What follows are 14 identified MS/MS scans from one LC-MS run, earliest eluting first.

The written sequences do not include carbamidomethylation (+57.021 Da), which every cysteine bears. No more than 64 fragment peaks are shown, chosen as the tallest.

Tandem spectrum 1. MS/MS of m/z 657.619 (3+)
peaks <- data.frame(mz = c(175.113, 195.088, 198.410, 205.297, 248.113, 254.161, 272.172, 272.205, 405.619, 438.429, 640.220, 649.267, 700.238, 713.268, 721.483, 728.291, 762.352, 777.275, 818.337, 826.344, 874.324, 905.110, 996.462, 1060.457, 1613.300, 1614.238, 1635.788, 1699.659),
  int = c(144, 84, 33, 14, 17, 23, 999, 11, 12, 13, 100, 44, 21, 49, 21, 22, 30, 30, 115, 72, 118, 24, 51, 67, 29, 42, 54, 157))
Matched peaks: 272.17 [y2], 195.09 [b2], 713.27 [b7], 826.34 [b8], 1060.46 [b10], 1699.66 [b15], 254.16 [y2-H2O], 248.11 [b3-H2O], 649.27 [b7-CH4SO], 762.35 [b8-CH4SO], 996.46 [b10-CH4SO]
Interpretation: HGANM[Oxidation]ADLPHHEEEDPR - 90%
Protein: Ammonium transporter (SMACR_02976, A0A8S8ZUT0); Protein's organism: Sordaria macrospora; Neutral mass: 1969.835 Da

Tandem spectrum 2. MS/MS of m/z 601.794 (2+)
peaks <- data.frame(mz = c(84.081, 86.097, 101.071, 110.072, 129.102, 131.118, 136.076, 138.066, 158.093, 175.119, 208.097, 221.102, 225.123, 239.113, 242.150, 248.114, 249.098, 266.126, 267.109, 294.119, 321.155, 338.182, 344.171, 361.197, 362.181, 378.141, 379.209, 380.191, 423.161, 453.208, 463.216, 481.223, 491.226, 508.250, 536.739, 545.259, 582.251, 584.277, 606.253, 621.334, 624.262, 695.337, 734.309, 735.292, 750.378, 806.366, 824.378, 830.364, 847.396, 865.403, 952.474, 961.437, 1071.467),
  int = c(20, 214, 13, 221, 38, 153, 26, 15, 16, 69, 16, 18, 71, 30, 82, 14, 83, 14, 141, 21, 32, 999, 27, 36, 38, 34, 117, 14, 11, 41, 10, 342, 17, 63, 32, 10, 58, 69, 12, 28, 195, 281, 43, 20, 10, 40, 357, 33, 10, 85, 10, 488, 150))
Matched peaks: 175.12 [y1], 338.18 [y2], 453.21 [y3], 582.25 [y4], 695.34 [y5], 824.38 [y6], 961.44 [y7], 481.22 [y7++], 242.15 [b2], 379.21 [b3], 508.25 [b4], 621.33 [b5], 750.38 [b6], 865.40 [b7], 158.09 [y1-NH3], 321.16 [y2-NH3], 806.37 [y6-H2O], 536.74 [y8-NH3++], 225.12 [b2-NH3], 361.20 [b3-H2O], 362.18 [b3-NH3], 491.23 [b4-NH3], 847.40 [b7-H2O], 239.11 [internal-HE-CO], 249.10 [internal-HE-H2O], 266.13 [internal-QH], 267.11 [internal-HE], 380.19 [internal-HEL], 86.10 [immonium L/I], 101.07 [immonium Q], 110.07 [immonium H], 136.08 [immonium Y]
Interpretation: LQHELEDYR - 99%
Protein: Myosin type II heavy chain (SMACR_01243, A0A8S8ZIF4); Protein's organism: Sordaria macrospora; Neutral mass: 1201.573 Da

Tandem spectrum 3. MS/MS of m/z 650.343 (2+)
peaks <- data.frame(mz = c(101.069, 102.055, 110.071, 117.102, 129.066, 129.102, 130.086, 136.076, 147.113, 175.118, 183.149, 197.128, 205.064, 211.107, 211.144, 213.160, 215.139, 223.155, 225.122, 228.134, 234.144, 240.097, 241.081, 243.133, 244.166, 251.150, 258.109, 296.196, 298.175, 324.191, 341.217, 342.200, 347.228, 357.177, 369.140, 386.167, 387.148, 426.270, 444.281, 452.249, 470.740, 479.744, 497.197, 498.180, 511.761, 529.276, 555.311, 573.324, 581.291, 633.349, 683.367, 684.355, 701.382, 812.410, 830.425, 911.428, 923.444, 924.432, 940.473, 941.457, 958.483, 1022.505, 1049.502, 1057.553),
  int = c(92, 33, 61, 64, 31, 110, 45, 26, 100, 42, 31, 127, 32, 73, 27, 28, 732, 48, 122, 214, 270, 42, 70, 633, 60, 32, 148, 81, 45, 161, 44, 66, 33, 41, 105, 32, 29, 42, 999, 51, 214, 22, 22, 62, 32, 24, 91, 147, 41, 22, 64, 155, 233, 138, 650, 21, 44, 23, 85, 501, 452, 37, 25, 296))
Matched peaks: 147.11 [y1], 234.14 [y2], 347.23 [y3], 444.28 [y4], 573.32 [y5], 701.38 [y6], 830.43 [y7], 958.48 [y8], 479.74 [y8++], 1057.55 [y9], 529.28 [y9++], 243.13 [b2], 342.20 [b3], 129.10 [y1-H2O], 130.09 [y1-NH3], 426.27 [y4-H2O], 555.31 [y5-H2O], 683.37 [y6-H2O], 684.36 [y6-NH3], 812.41 [y7-H2O], 940.47 [y8-H2O], 941.46 [y8-NH3], 470.74 [y8-H2O++], 225.12 [b2-H2O], 324.19 [b3-H2O], 452.25 [b4-H2O], 581.29 [b5-H2O], 102.06 [a1], 215.14 [a2], 183.15 [internal-PL-CO], 211.14 [internal-PL], 213.16 [internal-LV], 228.13 [internal-VQ], 240.10 [internal-QE-H2O], 258.11 [internal-QE], 298.18 [internal-PLS], 341.22 [internal-LVQ], 357.18 [internal-VQE], 369.14 [internal-EQE-H2O], 386.17 [internal-QEQ], 387.15 [internal-EQE]
Interpretation: ELVQEQEPLSK - 99%
Protein: Uncharacterized protein (SMACR_03547, A0A8S9A658); Protein's organism: Sordaria macrospora; Neutral mass: 1298.671 Da

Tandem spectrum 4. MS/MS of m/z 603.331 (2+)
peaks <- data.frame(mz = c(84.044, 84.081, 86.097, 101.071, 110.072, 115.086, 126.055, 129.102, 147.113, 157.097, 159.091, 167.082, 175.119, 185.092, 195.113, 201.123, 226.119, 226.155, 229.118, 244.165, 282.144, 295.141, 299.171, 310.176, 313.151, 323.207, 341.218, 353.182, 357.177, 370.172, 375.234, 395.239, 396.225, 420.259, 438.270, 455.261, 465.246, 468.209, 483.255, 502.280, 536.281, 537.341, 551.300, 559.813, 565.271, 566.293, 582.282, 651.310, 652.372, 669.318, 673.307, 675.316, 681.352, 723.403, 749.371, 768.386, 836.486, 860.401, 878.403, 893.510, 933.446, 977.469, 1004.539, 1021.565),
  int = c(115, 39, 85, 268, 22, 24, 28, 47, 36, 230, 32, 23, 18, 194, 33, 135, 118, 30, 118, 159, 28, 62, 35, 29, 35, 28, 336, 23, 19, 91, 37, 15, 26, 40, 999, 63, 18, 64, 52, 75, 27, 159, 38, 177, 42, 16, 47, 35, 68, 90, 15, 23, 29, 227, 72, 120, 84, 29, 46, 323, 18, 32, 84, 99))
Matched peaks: 147.11 [y1], 244.17 [y2], 341.22 [y3], 438.27 [y4], 537.34 [y5], 652.37 [y6], 723.40 [y7], 836.49 [y8], 893.51 [y9], 1021.57 [y10], 559.81 [y11++], 185.09 [b2], 313.15 [b3], 370.17 [b4], 483.26 [b5], 669.32 [b7], 768.39 [b8], 129.10 [y1-H2O], 226.16 [y2-H2O], 323.21 [y3-H2O], 420.26 [y4-H2O], 1004.54 [y10-NH3], 502.28 [y10-H2O++], 551.30 [y11-NH3++], 167.08 [b2-H2O], 295.14 [b3-H2O], 465.25 [b5-H2O], 536.28 [b6-H2O], 651.31 [b7-H2O], 157.10 [a2], 455.26 [a5], 195.11 [internal-PP], 226.12 [internal-PQ], 299.17 [internal-QGL], 357.18 [internal-GLAD], 396.23 [internal-PQGL], 84.04 [immonium Q-NH3], 84.08 [immonium K-NH3], 86.10 [immonium L/I], 101.07 [immonium Q]
Interpretation: SPQGLADVPPPK - 99%
Protein: N-acetyltransferase domain-containing protein (SMACR_03288, A0A8S9A1L5); Protein's organism: Sordaria macrospora; Neutral mass: 1204.647 Da

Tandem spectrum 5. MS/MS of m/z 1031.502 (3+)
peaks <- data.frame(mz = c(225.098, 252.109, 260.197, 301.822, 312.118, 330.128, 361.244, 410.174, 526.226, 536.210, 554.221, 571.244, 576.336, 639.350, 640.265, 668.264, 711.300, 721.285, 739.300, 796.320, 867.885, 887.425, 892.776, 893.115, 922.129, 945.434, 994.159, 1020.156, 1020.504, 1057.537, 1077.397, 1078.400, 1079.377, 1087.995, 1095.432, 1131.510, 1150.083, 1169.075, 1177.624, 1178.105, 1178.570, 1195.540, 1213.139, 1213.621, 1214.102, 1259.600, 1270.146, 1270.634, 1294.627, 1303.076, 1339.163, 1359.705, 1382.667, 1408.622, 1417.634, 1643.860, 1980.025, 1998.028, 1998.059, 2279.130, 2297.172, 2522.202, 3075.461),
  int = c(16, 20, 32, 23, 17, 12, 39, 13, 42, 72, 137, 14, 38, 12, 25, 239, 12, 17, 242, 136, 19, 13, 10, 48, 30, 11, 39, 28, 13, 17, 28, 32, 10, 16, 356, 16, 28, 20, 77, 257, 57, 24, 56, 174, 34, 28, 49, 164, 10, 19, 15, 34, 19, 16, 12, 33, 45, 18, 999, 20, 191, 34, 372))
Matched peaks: 260.20 [y2], 361.24 [y3], 576.34 [y5], 1359.71 [y12], 1643.86 [y15], 1998.06 [y19], 2297.17 [y22], 1270.15 [y25++], 330.13 [b3], 554.22 [b5], 668.26 [b6], 739.30 [b7], 796.32 [b8], 1095.43 [b11], 640.27 [b13++], 1980.03 [y19-H2O], 1169.08 [y23-NH3++], 312.12 [b3-H2O], 536.21 [b5-H2O], 721.29 [b7-H2O], 1078.40 [b11-NH3], 1408.62 [b28-NH3++], 526.23 [a5], 225.10 [internal-SH], 252.11 [internal-HN]
Interpretation: [Acetyl]-ASESHNAGPSDPSAVGARPELTSQQSQTLK - 90%
Protein: Uncharacterized protein (SMACR_01216, A0A8S8ZIA7); Protein's organism: Sordaria macrospora; Neutral mass: 3091.484 Da

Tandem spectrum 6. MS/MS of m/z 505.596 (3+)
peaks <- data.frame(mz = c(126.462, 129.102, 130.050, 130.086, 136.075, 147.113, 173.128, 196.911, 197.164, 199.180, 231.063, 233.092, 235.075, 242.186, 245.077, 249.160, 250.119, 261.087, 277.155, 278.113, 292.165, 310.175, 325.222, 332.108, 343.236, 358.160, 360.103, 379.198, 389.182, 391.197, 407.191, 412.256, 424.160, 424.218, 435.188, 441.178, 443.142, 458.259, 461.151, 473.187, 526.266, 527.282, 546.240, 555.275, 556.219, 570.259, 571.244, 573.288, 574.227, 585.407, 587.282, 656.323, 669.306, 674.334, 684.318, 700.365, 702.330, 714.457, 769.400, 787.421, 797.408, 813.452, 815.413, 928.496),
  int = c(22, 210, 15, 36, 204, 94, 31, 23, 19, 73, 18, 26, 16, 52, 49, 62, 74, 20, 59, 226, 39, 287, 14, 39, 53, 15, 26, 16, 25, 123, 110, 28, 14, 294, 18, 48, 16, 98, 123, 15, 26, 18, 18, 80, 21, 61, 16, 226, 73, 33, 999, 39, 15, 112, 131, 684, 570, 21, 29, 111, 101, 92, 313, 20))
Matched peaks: 147.11 [y1], 310.18 [y2], 424.22 [y3], 587.28 [y4], 700.37 [y5], 813.45 [y6], 242.19 [b2], 343.24 [b3], 458.26 [b4], 573.29 [b5], 702.33 [b6], 815.41 [b7], 928.50 [b8], 129.10 [y1-H2O], 130.09 [y1-NH3], 292.17 [y2-H2O], 407.19 [y3-NH3], 570.26 [y4-NH3], 325.22 [b3-H2O], 555.28 [b5-H2O], 684.32 [b6-H2O], 797.41 [b7-H2O], 674.33 [a6], 787.42 [a7], 231.06 [internal-DD], 245.08 [internal-DE], 249.16 [internal-IY-CO], 250.12 [internal-YN-CO], 277.16 [internal-IY], 278.11 [internal-YN], 332.11 [internal-TDD], 358.16 [internal-DEL], 360.10 [internal-DDE], 391.20 [internal-IYN], 441.18 [internal-YNY], 461.15 [internal-TDDE], 473.19 [internal-DDEL], 136.08 [immonium Y]
Interpretation: KLTDDELIYNYK - 99%
Protein: Glutamate synthase [NADH] (SMACR_02431, A0A8S8ZNE8); Protein's organism: Sordaria macrospora; Neutral mass: 1513.766 Da

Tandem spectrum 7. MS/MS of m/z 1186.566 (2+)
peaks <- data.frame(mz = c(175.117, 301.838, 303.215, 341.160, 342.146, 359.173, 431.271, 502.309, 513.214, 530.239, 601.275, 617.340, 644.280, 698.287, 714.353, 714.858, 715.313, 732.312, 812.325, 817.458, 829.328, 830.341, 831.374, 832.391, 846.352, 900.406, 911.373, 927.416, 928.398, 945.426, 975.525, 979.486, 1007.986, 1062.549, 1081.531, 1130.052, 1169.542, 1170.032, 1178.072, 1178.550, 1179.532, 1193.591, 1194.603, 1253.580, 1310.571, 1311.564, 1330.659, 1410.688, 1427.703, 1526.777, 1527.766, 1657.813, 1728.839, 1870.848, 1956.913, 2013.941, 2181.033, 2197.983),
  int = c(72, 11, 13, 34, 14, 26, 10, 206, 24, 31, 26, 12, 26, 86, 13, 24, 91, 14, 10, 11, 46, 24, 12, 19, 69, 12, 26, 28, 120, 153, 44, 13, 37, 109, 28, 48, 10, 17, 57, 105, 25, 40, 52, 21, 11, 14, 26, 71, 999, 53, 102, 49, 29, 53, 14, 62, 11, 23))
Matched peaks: 175.12 [y1], 303.22 [y2], 431.27 [y3], 502.31 [y4], 617.34 [y5], 817.46 [y7], 975.53 [y9], 1062.55 [y10], 1193.59 [y11], 1330.66 [y12], 1427.70 [y13], 714.35 [y13++], 1526.78 [y14], 1657.81 [y15], 1728.84 [y16], 1956.91 [y19], 2013.94 [y20], 359.17 [b3], 530.24 [b6], 644.28 [b7], 715.31 [b8], 846.35 [b9], 945.43 [b10], 1179.53 [b12], 1310.57 [b13], 1870.85 [b19], 2197.98 [b22], 1410.69 [y13-NH3], 341.16 [b3-H2O], 342.15 [b3-NH3], 513.21 [b6-NH3], 698.29 [b8-NH3], 829.33 [b9-NH3], 927.42 [b10-H2O], 928.40 [b10-NH3], 1178.07 [parent-NH3++], 1194.60 [y11 13C], 1311.56 [b13 13C]
Interpretation: NPFGGGNAMVPHMSGTSLDAQKR - 99%
Protein: Formate dehydrogenase (SMACR_02657, A0A8S9A2M9); Protein's organism: Sordaria macrospora; Neutral mass: 2371.117 Da

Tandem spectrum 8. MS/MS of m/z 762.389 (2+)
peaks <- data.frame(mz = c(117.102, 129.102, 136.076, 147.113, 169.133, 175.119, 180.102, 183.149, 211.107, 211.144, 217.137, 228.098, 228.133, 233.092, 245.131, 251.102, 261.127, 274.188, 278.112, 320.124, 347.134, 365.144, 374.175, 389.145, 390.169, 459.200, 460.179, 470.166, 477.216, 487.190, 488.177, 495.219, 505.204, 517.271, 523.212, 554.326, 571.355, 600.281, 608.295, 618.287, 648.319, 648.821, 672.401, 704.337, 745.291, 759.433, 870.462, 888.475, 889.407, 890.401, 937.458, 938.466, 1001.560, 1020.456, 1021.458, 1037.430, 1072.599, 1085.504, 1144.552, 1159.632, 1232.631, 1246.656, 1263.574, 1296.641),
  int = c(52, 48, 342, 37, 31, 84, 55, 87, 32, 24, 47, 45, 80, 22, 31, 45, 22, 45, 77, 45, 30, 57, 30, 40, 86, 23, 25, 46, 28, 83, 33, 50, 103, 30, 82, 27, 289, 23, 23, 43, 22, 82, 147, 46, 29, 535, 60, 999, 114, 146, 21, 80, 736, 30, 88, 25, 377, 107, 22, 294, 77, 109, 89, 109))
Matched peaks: 175.12 [y1], 274.19 [y2], 571.36 [y5], 672.40 [y6], 759.43 [y7], 888.48 [y8], 1001.56 [y9], 1072.60 [y10], 1159.63 [y11], 1246.66 [y12], 278.11 [b3], 365.14 [b4], 523.21 [b6], 554.33 [y5-NH3], 870.46 [y8-H2O], 347.13 [b4-H2O], 505.20 [b6-H2O], 618.29 [b7-H2O], 495.22 [a6], 233.09 [internal-YS-H2O], 251.10 [internal-YS], 136.08 [immonium Y]
Interpretation: GGYSSAIESTPSIVR - 99%
Protein: Hamartin (SMACR_00891, A0A8S8ZN76); Protein's organism: Sordaria macrospora; Neutral mass: 1522.763 Da

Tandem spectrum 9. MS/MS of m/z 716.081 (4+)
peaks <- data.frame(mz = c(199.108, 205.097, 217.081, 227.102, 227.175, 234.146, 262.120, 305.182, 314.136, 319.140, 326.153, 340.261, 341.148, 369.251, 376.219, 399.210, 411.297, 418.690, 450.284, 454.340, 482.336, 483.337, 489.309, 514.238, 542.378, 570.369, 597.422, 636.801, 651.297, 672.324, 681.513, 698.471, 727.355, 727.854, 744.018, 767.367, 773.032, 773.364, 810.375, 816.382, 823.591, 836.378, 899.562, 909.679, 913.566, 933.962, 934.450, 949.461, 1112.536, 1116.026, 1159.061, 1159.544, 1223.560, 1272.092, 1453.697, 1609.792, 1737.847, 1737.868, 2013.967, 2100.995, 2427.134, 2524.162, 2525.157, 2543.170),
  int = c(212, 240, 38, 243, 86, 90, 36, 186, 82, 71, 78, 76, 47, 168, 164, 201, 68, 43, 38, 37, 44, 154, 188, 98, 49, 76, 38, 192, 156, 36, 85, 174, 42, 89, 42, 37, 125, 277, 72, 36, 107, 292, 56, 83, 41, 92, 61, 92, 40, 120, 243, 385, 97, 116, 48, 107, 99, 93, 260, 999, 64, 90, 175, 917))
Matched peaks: 399.21 [y3], 514.24 [y4], 651.30 [y5], 326.15 [y5++], 836.38 [y7], 418.69 [y7++], 949.46 [y8], 1112.54 [y9], 1453.70 [y12], 727.36 [y12++], 1609.79 [y13], 1737.85 [y14], 933.96 [y15++], 2013.97 [y16], 2101.00 [y17], 744.02 [y18+++], 773.03 [y19+++], 1223.56 [y20++], 2543.17 [y21], 1272.09 [y21++], 205.10 [b2], 319.14 [b3], 2525.16 [y21-H2O], 199.11 [internal-PE-CO], 217.08 [internal-ES], 227.10 [internal-PE], 262.12 [internal-FN], 314.14 [internal-PES], 341.15 [internal-NPE], 773.36 [y19+++ 13C]
Interpretation: GFNPESESFEQRPPFYIGQHDSHR - 99%
Protein: Protein arginine N-methyltransferase (SMACR_02353, A0A8S8ZTB2); Protein's organism: Sordaria macrospora; Neutral mass: 2860.295 Da

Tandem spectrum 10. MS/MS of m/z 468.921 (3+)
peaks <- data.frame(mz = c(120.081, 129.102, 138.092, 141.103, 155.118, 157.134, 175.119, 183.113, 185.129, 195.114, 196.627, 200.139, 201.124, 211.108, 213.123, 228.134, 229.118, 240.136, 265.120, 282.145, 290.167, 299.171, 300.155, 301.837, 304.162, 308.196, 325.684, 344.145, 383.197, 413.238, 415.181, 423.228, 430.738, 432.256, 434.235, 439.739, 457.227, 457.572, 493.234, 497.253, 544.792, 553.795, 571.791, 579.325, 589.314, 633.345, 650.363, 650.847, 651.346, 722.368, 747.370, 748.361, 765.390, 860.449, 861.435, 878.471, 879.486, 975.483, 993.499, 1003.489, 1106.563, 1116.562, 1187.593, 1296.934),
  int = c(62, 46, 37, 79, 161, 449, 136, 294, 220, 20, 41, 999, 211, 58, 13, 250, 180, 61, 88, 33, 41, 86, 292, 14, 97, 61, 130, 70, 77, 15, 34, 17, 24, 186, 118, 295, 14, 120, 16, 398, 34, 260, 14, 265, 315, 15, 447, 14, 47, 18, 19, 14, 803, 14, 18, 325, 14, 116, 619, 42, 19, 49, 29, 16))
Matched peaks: 175.12 [y1], 304.16 [y2], 432.26 [y3], 579.33 [y4], 290.17 [y4++], 650.36 [y5], 325.68 [y5++], 765.39 [y6], 383.20 [y6++], 878.47 [y7], 439.74 [y7++], 993.50 [y8], 497.25 [y8++], 553.80 [y9++], 589.31 [y10++], 228.13 [b2], 299.17 [b3], 747.37 [y6-H2O], 748.36 [y6-NH3], 430.74 [y7-H2O++], 975.48 [y8-H2O], 544.79 [y9-H2O++], 211.11 [b2-NH3], 282.15 [b3-NH3], 200.14 [a2], 157.13 [internal-LA-CO], 185.13 [internal-LA], 201.12 [internal-LD-CO], 229.12 [internal-LD], 300.16 [internal-ALD], 344.15 [internal-DLD], 413.24 [internal-LALD], 415.18 [internal-DLDA], 457.23 [internal-LDLD], 120.08 [immonium F]
Interpretation: NLALDLDAFKER - 99%
Protein: D-3-phosphoglycerate dehydrogenase (SMACR_01573, A0A8S9A2F5); Protein's organism: Sordaria macrospora; Neutral mass: 1403.741 Da

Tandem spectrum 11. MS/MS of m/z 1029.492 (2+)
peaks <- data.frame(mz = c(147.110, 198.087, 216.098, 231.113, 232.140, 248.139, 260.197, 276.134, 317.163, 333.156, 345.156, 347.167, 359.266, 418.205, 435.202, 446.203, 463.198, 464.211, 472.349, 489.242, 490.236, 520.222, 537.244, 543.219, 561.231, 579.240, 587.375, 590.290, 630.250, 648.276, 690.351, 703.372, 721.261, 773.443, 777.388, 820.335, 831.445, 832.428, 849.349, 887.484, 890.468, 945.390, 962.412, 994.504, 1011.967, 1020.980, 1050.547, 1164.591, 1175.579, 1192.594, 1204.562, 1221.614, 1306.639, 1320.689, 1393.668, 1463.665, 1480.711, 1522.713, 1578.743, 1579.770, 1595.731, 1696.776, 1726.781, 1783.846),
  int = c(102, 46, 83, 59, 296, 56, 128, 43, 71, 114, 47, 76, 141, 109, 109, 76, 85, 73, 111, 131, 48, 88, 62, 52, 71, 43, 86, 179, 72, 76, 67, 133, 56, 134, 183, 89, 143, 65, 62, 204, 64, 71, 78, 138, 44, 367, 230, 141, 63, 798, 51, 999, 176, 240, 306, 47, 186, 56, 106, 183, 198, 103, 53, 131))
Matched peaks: 232.14 [y2], 347.17 [y3], 418.21 [y4], 489.24 [y5], 590.29 [y6], 703.37 [y7], 994.50 [y9], 1192.59 [y11], 1306.64 [y12], 1393.67 [y13], 1578.74 [y15], 276.13 [b2], 333.16 [b3], 537.24 [b5], 1175.58 [y11-NH3], 463.20 [b4-NH3], 520.22 [b5-NH3], 648.28 [b6-NH3], 849.35 [b8-NH3], 248.14 [a2], 1020.98 [parent-NH3++]
Interpretation: QFGFGQSNPTYQLTAADGR - 99%
Protein: Aminoglycoside phosphotransferase domain-containing protein (SMACR_00446, A0A8S8ZSL1); Protein's organism: Sordaria macrospora; Neutral mass: 2056.969 Da
Another precursor seems to contribute: GGTFTDCVGNYNGEDIVIK/2 at m/z 1029.98, with 216.10 [b3], 260.20 [y2], 359.27 [y3], 464.21 [b5], 472.35 [y4], 579.24 [b6], 587.38 [y5], 773.44 [y7], 887.48 [y8], 1050.55 [y9], 1164.59 [y10], 1221.61 [y11], 1480.71 [y13], 1595.73 [y14], 1696.78 [y15]

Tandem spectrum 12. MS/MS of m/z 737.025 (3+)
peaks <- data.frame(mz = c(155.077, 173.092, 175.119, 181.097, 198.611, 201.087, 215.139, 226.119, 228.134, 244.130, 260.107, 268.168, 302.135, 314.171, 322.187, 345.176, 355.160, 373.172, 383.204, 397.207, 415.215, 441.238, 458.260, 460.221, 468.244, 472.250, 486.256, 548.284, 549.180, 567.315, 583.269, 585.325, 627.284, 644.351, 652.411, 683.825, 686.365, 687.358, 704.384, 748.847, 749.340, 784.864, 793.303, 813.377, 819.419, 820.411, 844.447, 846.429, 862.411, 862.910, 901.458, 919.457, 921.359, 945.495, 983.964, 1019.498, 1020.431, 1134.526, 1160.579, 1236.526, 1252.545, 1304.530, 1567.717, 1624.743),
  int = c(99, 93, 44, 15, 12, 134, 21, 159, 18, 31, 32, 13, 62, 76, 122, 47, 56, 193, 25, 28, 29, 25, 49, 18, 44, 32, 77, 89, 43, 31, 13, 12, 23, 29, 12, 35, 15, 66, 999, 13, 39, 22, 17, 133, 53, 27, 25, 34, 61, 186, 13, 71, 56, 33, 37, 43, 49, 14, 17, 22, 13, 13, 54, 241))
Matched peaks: 175.12 [y1], 322.19 [y2], 226.12 [y3++], 704.38 [y5], 819.42 [y6], 583.27 [y10++], 748.85 [y13++], 1567.72 [y14], 1624.74 [y15], 862.41 [y16++], 173.09 [b2], 244.13 [b3], 373.17 [b4], 486.26 [b5], 585.33 [b6], 687.36 [y5-NH3], 355.16 [b4-H2O], 468.24 [b5-H2O], 567.32 [b6-H2O], 345.18 [a4], 458.26 [a5], 201.09 [internal-AE], 228.13 [internal-VGA], 260.11 [internal-GAM], 302.14 [internal-TAE], 314.17 [internal-AEI], 383.20 [internal-PRE]
Interpretation: ATAEIVGAMLSGSSDDPREFR - 99%
Protein: Uncharacterized protein (SMACR_03336, A0A8S8ZG01); Protein's organism: Sordaria macrospora; Neutral mass: 2208.053 Da

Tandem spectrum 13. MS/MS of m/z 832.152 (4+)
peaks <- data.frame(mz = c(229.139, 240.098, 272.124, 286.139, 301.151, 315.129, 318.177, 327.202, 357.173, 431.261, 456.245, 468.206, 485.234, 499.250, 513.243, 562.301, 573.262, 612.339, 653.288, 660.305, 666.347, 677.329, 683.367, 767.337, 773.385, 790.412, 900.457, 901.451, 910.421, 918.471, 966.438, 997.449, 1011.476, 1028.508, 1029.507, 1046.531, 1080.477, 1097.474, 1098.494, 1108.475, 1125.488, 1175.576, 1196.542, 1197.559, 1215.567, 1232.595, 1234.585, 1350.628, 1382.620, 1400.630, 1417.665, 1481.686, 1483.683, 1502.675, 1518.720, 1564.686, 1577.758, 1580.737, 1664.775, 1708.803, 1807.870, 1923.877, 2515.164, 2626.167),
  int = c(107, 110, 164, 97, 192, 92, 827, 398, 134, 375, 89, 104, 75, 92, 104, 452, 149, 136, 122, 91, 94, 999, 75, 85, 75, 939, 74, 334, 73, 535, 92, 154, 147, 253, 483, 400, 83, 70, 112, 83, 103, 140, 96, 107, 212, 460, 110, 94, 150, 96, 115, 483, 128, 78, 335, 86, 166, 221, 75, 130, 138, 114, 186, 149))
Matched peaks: 318.18 [y3], 431.26 [y4], 562.30 [y5], 677.33 [y6], 790.41 [y7], 918.47 [y8], 1046.53 [y9], 1175.58 [y10], 1232.60 [y11], 1417.67 [y13], 1518.72 [y14], 2515.16 [y24], 327.20 [b3], 499.25 [b5], 612.34 [b6], 683.37 [b7], 1577.76 [b16], 1708.80 [b17], 1807.87 [b18], 301.15 [y3-NH3], 660.31 [y6-NH3], 773.39 [y7-NH3], 900.46 [y8-H2O], 901.45 [y8-NH3], 1029.51 [y9-NH3], 1215.57 [y11-NH3], 666.35 [b7-NH3], 272.12 [internal-VGD], 286.14 [internal-GDL], 315.13 [internal-QGE], 485.23 [internal-QQLD]
Interpretation: NIVGDLAQSGSIGHNNMVTGQGEQQLDMINGK - 99%
Protein: Uncharacterized protein (SMACR_00508, A0A8S9A3A0); Protein's organism: Sordaria macrospora; Neutral mass: 3324.579 Da

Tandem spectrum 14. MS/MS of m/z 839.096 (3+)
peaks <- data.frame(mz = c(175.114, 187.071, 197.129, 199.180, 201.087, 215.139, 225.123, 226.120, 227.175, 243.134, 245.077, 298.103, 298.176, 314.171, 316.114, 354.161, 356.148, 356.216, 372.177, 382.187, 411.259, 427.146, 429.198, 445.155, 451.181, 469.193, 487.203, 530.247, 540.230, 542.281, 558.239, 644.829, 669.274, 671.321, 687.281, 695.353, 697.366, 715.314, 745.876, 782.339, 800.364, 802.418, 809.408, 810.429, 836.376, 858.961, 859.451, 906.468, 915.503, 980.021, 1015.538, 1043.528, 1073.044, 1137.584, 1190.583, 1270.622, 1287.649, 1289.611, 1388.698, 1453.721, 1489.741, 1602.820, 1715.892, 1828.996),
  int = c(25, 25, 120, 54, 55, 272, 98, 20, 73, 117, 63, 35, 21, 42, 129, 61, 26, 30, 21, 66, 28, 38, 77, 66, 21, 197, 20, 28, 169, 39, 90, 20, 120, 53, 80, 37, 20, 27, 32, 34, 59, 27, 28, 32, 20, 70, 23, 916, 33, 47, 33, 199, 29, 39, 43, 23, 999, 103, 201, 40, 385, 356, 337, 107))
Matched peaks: 809.41 [y7], 906.47 [y8], 1043.53 [y9], 1190.58 [y10], 1287.65 [y11], 1388.70 [y12], 1489.74 [y13], 1602.82 [y14], 1715.89 [y15], 1829.00 [y16], 243.13 [b2], 372.18 [b3], 487.20 [b4], 558.24 [b5], 687.28 [b6], 800.36 [b7], 1270.62 [y11-NH3], 225.12 [b2-H2O], 354.16 [b3-H2O], 469.19 [b4-H2O], 540.23 [b5-H2O], 669.27 [b6-H2O], 215.14 [a2], 530.25 [a5], 187.07 [internal-DA], 199.18 [internal-II-CO], 201.09 [internal-AE], 227.18 [internal-II], 245.08 [internal-ED], 298.10 [internal-EDA-H2O], 314.17 [internal-AEI], 316.11 [internal-EDA], 356.22 [internal-EII], 382.19 [internal-PFH], 429.20 [internal-LEDA], 445.16 [internal-EDAE]
Interpretation: ELEDAEIIITTPFHPGYLTAER - 99%
Protein: Formate dehydrogenase (SMACR_02657, A0A8S9A2M9); Protein's organism: Sordaria macrospora; Neutral mass: 2514.266 Da

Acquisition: The sample derives from Sordaria macrospora. Conditions of this sample: strain: R19027 (wild type); genotype: wild type; genome: PRJNA391581; material: mycelium; time: 7 days; medium: BMM liquid medium; method: trypsin digestion, pH 8. Digested with trypsin.